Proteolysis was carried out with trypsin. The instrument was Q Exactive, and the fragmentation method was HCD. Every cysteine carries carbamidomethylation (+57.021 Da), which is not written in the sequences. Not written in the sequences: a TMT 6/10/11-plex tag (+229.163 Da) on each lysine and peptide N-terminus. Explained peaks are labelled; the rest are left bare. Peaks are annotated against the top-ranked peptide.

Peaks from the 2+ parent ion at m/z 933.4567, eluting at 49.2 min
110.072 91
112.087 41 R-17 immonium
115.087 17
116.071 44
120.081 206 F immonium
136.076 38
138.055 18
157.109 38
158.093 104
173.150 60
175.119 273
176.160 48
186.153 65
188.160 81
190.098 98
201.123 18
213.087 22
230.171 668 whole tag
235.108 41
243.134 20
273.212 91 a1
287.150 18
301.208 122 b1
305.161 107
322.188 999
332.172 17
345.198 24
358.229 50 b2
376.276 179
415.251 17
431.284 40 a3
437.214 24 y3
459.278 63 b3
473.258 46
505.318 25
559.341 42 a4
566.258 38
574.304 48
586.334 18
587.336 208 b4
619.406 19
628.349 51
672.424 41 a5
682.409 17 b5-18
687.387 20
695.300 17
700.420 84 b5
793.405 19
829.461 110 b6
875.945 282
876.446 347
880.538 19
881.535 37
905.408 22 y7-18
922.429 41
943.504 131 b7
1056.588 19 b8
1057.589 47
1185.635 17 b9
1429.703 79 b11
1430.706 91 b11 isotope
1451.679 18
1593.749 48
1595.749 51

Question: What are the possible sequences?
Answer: AGTQIENIEEDFRD - 98%